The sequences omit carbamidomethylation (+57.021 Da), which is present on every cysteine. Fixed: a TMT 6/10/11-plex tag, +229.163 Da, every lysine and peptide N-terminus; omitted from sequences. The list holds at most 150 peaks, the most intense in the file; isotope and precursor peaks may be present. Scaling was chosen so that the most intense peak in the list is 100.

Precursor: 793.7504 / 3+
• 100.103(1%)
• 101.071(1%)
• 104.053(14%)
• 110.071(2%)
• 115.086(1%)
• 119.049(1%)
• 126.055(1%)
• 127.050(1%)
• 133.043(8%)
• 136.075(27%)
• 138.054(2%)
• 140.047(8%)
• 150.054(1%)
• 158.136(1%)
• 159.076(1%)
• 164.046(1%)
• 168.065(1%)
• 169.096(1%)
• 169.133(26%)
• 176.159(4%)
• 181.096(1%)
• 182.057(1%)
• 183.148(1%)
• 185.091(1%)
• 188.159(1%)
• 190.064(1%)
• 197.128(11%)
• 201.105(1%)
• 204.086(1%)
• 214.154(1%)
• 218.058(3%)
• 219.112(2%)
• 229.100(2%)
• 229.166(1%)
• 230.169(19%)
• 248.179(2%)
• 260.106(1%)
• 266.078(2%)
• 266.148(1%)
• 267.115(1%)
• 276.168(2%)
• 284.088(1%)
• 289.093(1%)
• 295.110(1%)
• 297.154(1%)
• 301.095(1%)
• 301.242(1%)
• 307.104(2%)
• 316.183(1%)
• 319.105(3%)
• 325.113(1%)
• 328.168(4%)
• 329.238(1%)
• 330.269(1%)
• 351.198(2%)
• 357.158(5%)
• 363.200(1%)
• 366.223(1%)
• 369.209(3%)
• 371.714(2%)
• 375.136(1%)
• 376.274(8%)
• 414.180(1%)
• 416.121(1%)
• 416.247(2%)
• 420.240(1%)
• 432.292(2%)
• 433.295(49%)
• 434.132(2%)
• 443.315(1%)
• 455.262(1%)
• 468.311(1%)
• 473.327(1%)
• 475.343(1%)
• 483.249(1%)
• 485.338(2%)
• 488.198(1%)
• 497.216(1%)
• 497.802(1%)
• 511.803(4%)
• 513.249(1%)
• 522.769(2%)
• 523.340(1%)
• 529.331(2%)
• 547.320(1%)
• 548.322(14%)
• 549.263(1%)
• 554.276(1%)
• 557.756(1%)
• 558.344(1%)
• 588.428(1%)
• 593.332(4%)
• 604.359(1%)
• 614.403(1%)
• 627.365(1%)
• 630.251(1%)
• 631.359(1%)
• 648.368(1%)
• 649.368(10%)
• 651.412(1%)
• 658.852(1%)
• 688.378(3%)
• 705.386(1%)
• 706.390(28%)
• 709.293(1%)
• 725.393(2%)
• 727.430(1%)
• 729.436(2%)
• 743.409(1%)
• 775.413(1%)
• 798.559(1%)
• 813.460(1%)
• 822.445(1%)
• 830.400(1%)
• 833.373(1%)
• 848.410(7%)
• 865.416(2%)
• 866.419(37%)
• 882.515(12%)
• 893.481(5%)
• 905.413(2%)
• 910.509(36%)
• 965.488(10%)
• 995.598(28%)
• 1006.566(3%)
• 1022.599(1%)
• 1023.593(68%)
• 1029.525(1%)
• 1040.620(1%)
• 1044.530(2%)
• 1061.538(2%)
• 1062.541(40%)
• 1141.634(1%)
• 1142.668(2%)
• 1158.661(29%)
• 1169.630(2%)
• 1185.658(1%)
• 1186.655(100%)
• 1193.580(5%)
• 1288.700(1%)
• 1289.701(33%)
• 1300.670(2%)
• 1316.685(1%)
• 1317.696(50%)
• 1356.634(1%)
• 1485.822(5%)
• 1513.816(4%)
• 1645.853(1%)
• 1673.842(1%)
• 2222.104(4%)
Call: VRPCPAIYMPVCGTDGK (0.99)
Mods: only the fixed ones
Formula: C98[13C]8H173N25[15N]2O28S3
Calculated mass: 2378.2315 Da
Precursor mass error: -0.9 ppm
Backbone bonds with an ion: 15 of 16
Order not fixed by the main ion series: P3-C4
Assigned peaks:
104.05  imm. M
133.04  imm. C(cam)
136.08  imm. Y
159.08  internal GT
169.10  internal PA
169.13  internal PV-CO
190.06  internal CG-CO
197.13  internal PV
201.11  internal MP-CO
218.06  internal CG
229.10  internal MP
230.17  intact tag
260.11  internal VC
266.15  y(3)-NH3++
267.12  internal YM-CO
295.11  internal YM
301.10  internal CGT-H2O
301.24  a(1)
316.18  y(4)-H2O++
319.11  internal CGT
328.17  internal MPV
329.24  b(1)
357.16  internal PVC
363.20  b(4)-NH3++
371.71  b(4)++
376.27  y(1)
414.18  internal PVCG
420.24  b(5)++
433.30  y(2)
434.13  internal CGTD
468.31  b(2)-NH3
483.25  y(7)++
485.34  b(2)
488.20  internal MPVC
522.77  y(8)-H2O++
548.32  y(3)
630.25  internal PVCGTD
631.36  y(4)-H2O
649.37  y(4)
688.38  y(5)-H2O
706.39  y(5)
725.39  b(4)-NH3
822.45  b(5)-NH3
848.41  y(6)-H2O
866.42  y(6)
882.52  a(6)
893.48  b(6)-NH3
910.51  b(6)
965.49  y(7)
995.60  a(7)
1006.57  b(7)-NH3
1023.59  b(7)
1044.53  y(8)-H2O
1062.54  y(8)
1158.66  a(8)
1169.63  b(8)-NH3
1186.66  b(8)
1193.58  y(9)
1289.70  a(9)
1300.67  b(9)-NH3
1317.70  b(9)
1356.63  y(10)
1485.82  a(11)
1513.82  b(11)
1645.85  a(12)
1673.84  b(12)

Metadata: Species: Nematostella vectensis. Sample conditions: material: decellularized mesoglea (extracellular matrix). The digestion used trypsin. MS instrument: Q Exactive.